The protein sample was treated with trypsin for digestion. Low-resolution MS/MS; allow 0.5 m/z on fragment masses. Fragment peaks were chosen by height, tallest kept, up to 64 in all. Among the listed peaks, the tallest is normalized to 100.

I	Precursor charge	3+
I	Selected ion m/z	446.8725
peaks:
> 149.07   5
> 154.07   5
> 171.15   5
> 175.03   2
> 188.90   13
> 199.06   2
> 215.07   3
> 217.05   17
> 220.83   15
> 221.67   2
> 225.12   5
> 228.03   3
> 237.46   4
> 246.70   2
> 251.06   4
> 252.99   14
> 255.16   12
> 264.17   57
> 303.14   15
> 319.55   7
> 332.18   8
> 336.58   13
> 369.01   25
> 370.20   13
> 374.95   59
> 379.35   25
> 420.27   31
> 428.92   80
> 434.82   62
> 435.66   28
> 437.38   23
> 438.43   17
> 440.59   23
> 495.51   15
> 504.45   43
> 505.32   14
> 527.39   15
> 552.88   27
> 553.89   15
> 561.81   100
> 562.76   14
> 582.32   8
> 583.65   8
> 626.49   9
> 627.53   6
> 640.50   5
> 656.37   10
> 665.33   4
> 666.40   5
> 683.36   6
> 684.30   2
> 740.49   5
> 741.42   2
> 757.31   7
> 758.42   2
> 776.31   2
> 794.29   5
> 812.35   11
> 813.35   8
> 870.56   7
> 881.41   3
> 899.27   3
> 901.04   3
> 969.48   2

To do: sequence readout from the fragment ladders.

Precursor neutral mass is 1337.596 Da (m/z 446.8725, charge state 3+).

From the C-terminus, the y series, with water plus one proton (19.018) as its origin:
y1 175.03: +156.01 = R
y2 303.14: +128.11 = K/Q
y4 527.39: +224.25 = a gap (could be H + S, in either order)
y5 656.37: +128.98 = E
y6 757.31: +100.94 = T
y7 870.56: +113.25 = L/I
Last y ion to MH+: 468.04 = an unresolved gap

Take a proton (1.007) as the start and read the b series from the N-terminus:
b2 217.05: +216.04 = a gap (could be D + T, or E + S, in either order)
b3 332.18: +115.13 = D
b5 582.32: +250.14 = a gap (could be H + L/I, or S + Y, in either order)
b6 683.36: +101.04 = T
b7 812.35: +128.99 = E
b8 899.27: +86.92 = S
Remaining mass between the last b ion and MH+ - H2O: 421.32 = an unresolved gap

From b 332.18, y 870.56 and the neutral mass: 136.87 = H
From b 899.27, y 303.14 and the neutral mass: 137.20 = H

Partial sequence: [gap 216.04]DHLTESH(K/Q)R. Read L as L or I.

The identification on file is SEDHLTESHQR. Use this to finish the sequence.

- SE: calculated 216.075, observed 216.04
Total: 1337.596 Da calculated, 1337.596 Da from the precursor.

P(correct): 99%
Annotated peaks:
mz,ion
561.81,y9(2+)
374.95,y9(3+)
264.17,y4(2+)
504.45,y8(2+)
552.88,y9-H2O(2+)
379.35,y6(2+)
217.05,b2
495.51,y8-H2O(2+)
220.83,y3(2+)
527.39,y4
303.14,y2
336.58,y8(3+)
812.35,b7
656.37,y5
626.49,y10(2+)
582.32,b5
332.18,b3
870.56,y7
757.31,y6
683.36,b6
665.33,b6-H2O
899.27,b8
881.41,b8-H2O
684.30,b6 M+1
199.06,b2-H2O
175.03,y1
758.42,y6 M+1